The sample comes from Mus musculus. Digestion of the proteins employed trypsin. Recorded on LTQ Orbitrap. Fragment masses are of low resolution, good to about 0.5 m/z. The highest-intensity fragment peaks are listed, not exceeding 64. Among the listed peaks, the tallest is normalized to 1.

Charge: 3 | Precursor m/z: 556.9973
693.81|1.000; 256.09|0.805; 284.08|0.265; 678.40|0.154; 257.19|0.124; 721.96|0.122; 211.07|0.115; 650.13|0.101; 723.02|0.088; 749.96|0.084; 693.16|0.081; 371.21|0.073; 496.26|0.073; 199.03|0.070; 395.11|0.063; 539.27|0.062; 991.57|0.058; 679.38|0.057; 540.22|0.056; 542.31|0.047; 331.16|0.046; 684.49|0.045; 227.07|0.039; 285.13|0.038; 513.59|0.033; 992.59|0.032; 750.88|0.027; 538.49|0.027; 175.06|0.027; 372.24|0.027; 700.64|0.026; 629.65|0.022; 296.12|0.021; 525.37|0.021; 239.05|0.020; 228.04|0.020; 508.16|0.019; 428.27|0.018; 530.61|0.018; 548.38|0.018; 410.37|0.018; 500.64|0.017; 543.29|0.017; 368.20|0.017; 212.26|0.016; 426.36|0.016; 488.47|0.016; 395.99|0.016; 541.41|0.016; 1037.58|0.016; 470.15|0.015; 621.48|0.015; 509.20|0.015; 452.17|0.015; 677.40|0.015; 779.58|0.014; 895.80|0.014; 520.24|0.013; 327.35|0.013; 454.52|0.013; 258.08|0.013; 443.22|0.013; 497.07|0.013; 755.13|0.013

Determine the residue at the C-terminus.
Lysine, written K.

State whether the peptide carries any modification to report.
Yes, report carbamidomethylation on the N-terminus.

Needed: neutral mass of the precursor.
(m/z − 1.00728) × 3 = 1667.970 Da.

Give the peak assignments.
m/z 256.09: a2
m/z 284.08: b2
m/z 331.16: y3
m/z 371.21: b3
m/z 372.24: b3 13C
m/z 496.26: y9(2+)
m/z 650.13: y12(2+)
m/z 678.40: b6
m/z 679.38: b6 13C
m/z 684.49: y13-H2O(2+)
m/z 693.81: y13(2+)
m/z 749.96: y14(2+)
m/z 991.57: y9
m/z 992.59: y9 13C

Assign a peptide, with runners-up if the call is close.
1. [+57.0215]-LISGIHPPPQKLPSK: fairly confident

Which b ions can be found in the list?
b2, b3 and b6.